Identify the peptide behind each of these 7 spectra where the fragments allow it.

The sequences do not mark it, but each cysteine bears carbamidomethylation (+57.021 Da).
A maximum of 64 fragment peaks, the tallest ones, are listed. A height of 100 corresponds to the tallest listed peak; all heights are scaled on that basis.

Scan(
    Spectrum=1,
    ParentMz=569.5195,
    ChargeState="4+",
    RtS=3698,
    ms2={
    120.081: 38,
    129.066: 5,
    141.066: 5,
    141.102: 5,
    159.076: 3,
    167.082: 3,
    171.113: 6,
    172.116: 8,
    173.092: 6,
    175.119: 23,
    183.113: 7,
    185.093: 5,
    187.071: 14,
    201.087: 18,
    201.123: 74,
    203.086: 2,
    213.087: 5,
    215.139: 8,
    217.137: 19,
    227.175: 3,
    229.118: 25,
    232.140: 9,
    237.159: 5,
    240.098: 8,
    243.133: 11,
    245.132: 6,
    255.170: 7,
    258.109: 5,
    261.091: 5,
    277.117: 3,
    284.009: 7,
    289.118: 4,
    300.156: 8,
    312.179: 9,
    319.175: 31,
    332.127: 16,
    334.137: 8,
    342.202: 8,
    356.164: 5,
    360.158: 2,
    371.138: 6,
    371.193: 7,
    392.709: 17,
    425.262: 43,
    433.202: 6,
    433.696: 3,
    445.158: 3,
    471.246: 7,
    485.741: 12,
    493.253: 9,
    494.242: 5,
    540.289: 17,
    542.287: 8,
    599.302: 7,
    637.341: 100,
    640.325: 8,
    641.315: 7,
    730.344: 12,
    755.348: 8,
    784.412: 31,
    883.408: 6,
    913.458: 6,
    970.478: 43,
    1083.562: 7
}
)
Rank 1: DLLEQMMAEMIGEFPDLHR
Estimated confidence: 0.99
Runners-up: none found
Chemical formula: C98H155N25O31S3
Ions assigned:
ion	m/z
y1	175.119
y2	312.179
y3	425.262
y4	540.289
y5	637.341
y5^2	319.175
y6	784.412
y6^2	392.709
y7	913.458
y8	970.478
y8^2	485.741
y9	1083.562
y9^2	542.287
b2	229.118
b3	342.202
b4	471.246
b5	599.302
b6	730.344
a2	201.123
internal-GE-CO	159.076
internal-IG	171.113
internal-AE-CO	173.092
internal-PD-CO	185.093
internal-GE	187.071
internal-AE	201.087
internal-MA	203.086
internal-PD	213.087
internal-LE-CO	215.139
internal-MI-CO	217.137
internal-LL	227.175
internal-EQ-H2O	240.098
internal-LE	243.133
internal-MI	245.132
internal-EQ	258.109
internal-EM	261.091
internal-EF	277.117
internal-IGE	300.156
internal-MAE	332.127
internal-GEF	334.137
internal-FPD	360.158
internal-LEQ	371.193
imm(F)	120.081

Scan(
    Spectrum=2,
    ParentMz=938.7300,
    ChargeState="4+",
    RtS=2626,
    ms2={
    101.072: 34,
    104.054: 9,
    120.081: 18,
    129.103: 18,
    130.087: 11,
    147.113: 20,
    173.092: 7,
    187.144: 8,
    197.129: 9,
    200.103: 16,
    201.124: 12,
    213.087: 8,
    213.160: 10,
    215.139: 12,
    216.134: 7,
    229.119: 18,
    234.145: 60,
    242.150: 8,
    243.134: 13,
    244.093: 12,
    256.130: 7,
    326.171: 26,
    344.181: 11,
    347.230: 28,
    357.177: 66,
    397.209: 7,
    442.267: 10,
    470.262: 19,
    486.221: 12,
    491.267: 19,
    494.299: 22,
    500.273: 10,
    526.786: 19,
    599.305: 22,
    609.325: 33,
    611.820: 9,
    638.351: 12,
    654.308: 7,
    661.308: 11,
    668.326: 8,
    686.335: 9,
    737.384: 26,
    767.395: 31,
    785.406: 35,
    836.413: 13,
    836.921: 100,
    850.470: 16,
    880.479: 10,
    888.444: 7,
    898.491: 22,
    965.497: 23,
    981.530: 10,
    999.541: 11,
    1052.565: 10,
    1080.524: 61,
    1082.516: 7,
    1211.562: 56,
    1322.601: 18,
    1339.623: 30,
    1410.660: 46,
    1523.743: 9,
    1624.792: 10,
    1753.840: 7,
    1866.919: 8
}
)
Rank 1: LDQIESVITATSANTQLVLETLAQMDDLQDFLSK as its M+1 isotope
Estimated confidence: 0.40
Runners-up: LDQIESVITATSAN(deam)TQLVLETLAQMDDLQDFLSK, 0.30; LDQIESVITATSANTQ(deam)LVLETLAQMDDLQDFLSK, 0.15
Ions assigned, assuming the first:
ion	m/z
y1	147.113
y2	234.145
y3	347.230
y4	494.299
y5	609.325
y6	737.384
y7	850.470
y8	965.497
y9	1080.524
y10	1211.562
y11	1339.623
y12	1410.660
y13	1523.743
y14	1624.792
y15	1753.840
y16	1866.919
b2	229.119
b3	357.177
b4	470.262
b5	599.305
b6	686.335
b7	785.406
b8	898.491
b9	999.541
y1-H2O	129.103
y1-NH3	130.087
y2-H2O	216.134
y11-NH3	1322.601
y11-H2O^2	661.308
b6-H2O	668.326
b7-H2O	767.395
b8-H2O	880.479
b9-H2O	981.530
b10-H2O	1052.565
a2	201.124
a4	442.267
internal-TA	173.092
internal-IT-CO	187.144
internal-IT-H2O	197.129
internal-AQ	200.103
internal-VI	213.160
internal-IT	215.139
internal-QI	242.150
internal-IE	243.134
internal-DQ	244.093
internal-LET-H2O	326.171
internal-LET	344.181
internal-DQIE	486.221
imm(Q)	101.072
imm(M)	104.054
imm(F)	120.081

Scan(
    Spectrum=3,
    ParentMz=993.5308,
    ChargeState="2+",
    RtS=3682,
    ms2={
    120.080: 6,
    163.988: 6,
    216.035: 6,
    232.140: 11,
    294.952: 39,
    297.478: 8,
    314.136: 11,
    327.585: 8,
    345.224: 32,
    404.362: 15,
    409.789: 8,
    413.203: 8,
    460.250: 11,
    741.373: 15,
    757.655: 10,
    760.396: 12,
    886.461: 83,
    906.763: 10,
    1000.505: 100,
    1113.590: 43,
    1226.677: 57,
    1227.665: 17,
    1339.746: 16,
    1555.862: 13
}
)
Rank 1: ETTVSQLLINPTDLDIGR as its M+1 isotope
Estimated confidence: 0.90
Runners-up: none found
Chemical formula: C85H145N23O31
Ions assigned:
ion	m/z
y2	232.140
y3	345.224
y4	460.250
y8	886.461
y9	1000.505
y10	1113.590
y11	1226.677
y12	1339.746
b3-H2O	314.136
b4-H2O	413.203
b7-H2O	741.373

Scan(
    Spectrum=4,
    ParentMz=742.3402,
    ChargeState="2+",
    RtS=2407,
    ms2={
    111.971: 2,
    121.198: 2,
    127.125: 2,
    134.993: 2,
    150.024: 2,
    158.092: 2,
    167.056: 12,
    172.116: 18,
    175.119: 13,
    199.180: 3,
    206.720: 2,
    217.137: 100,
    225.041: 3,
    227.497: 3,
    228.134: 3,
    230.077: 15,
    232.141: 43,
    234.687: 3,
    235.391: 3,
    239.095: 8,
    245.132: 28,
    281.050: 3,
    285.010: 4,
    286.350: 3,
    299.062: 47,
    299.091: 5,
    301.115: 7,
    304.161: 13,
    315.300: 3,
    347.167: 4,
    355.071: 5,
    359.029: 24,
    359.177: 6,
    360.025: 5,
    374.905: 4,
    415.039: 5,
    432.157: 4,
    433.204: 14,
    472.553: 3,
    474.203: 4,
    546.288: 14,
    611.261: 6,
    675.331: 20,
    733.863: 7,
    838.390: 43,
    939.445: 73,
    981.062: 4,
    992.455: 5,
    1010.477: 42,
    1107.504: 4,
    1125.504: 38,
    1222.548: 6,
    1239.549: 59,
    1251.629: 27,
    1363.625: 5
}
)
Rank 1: MLNDATYELEER
Estimated confidence: 0.99
Runners-up: none found
Chemical formula: C62H98N16O24S
Ions assigned:
ion	m/z
y1	175.119
y2	304.161
y3	433.204
y4	546.288
y5	675.331
y6	838.390
y7	939.445
y8	1010.477
y9	1125.504
y10	1239.549
b2	245.132
b3	359.177
b4	474.203
y1-NH3	158.092
y9-H2O	1107.504
a2	217.137
internal-LN	228.134
internal-ND	230.077
internal-NDA	301.115

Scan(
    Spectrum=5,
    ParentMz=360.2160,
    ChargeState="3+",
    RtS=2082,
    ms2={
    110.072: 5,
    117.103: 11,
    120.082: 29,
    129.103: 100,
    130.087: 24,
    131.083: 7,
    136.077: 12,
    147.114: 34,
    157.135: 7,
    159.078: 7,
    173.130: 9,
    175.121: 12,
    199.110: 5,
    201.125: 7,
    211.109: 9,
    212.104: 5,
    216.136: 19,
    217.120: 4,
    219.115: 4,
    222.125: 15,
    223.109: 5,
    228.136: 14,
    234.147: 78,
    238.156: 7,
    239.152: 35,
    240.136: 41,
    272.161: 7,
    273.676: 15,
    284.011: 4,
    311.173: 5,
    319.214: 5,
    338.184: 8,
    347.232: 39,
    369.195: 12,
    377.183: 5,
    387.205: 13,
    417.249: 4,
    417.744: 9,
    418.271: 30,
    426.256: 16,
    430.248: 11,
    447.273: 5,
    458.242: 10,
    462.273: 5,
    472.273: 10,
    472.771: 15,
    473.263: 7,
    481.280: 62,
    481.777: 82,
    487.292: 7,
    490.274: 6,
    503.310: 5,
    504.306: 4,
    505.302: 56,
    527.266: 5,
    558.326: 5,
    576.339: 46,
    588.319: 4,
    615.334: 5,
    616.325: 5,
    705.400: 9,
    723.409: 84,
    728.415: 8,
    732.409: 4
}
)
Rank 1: (ac)-GKKFASALSK
Estimated confidence: 0.99
Runners-up: none found
Chemical formula: C49H83N13O14
Ions assigned:
ion	m/z
y1	147.114
y2	234.147
y3	347.232
y4	418.271
y5	505.302
y6	576.339
y7	723.409
y8^2	426.256
b2	228.136
b7	732.409
y1-H2O	129.103
y1-NH3	130.087
y2-H2O	216.136
y2-NH3	217.120
y4-NH3^2	201.125
y5-H2O	487.292
y6-H2O	558.326
y7-H2O	705.400
y8-H2O^2	417.249
y8-NH3^2	417.744
b2-NH3	211.109
internal-AS-CO	131.083
internal-AS	159.078
internal-FA	219.115
internal-SAL	272.161
internal-FASA	377.183
imm(F)	120.082

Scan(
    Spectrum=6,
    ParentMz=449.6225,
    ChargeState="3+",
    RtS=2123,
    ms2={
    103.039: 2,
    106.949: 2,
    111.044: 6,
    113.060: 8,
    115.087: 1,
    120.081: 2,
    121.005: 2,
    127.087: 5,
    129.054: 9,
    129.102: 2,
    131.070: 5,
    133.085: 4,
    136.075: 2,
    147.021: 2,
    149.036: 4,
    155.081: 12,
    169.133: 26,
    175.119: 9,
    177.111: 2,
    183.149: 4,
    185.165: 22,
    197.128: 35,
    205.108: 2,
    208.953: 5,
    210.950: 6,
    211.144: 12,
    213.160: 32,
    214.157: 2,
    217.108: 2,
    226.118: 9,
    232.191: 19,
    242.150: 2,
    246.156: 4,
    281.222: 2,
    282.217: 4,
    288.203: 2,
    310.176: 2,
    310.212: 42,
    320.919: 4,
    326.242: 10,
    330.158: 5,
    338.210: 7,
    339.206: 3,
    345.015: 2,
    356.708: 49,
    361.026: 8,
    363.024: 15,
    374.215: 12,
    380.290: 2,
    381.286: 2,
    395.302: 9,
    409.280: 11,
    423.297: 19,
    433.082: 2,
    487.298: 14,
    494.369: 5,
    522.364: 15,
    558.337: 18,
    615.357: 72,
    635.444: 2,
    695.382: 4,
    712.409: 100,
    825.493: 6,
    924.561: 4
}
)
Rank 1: LVLPVLPGALQAR
Estimated confidence: 0.99
Runners-up: none found
Chemical formula: C63H111N17O15
Ions assigned:
ion	m/z
y1	175.119
y2	246.156
y3	374.215
y4	487.298
y5	558.337
y6	615.357
y7	712.409
y7^2	356.708
y8	825.493
y9	924.561
b2	213.160
b3	326.242
b4	423.297
b5	522.364
b6	635.444
y7-NH3	695.382
a2	185.165
a4	395.302
a5	494.369
internal-PG-CO	127.087
internal-PG	155.081
internal-PV-CO	169.133
internal-LP-CO	183.149
internal-PV	197.128
internal-LP	211.144
internal-PGA	226.118
internal-LQ	242.150
internal-VLP	310.212
internal-VLPV	409.280

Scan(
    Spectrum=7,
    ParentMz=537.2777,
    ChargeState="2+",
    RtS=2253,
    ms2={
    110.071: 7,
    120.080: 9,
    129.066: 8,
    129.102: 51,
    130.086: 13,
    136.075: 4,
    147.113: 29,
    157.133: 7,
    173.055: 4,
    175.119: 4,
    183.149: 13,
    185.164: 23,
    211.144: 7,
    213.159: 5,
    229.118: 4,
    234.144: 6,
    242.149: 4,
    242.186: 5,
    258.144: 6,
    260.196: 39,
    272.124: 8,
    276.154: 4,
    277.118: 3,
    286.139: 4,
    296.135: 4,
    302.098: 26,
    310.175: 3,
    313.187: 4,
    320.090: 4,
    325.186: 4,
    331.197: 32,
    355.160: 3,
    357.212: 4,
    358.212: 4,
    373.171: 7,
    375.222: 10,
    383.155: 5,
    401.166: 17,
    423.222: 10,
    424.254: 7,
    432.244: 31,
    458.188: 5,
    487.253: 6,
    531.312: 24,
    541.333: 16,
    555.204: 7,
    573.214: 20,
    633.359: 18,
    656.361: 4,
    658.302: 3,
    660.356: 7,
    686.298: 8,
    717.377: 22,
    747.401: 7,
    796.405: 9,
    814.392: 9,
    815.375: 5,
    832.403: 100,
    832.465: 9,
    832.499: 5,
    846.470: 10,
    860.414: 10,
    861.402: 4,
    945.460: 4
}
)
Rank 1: GAIN(deam)GEVGDLK
Estimated confidence: 0.99
Runners-up: none found
Chemical formula: C45H76N12O18
Ions assigned:
ion	m/z
y1	147.113
y2	260.196
y3	375.222
y4	432.244
y5	531.312
y6	660.356
y7	717.377
y8	832.403
b2	129.066
b3	242.149
y1-H2O	129.102
y1-NH3	130.086
y2-H2O	242.186
y3-H2O	357.212
y8-H2O	814.392
y8-NH3	815.375
internal-N(deam)G	173.055
internal-IN(deam)	229.118
internal-VGD	272.124
internal-IN(deam)G	286.139
internal-N(deam)GE	302.098
internal-N(deam)GEV	401.166

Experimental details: Organism(s): Homo sapiens. Enzyme used for proteolysis: trypsin. These are HCD spectra.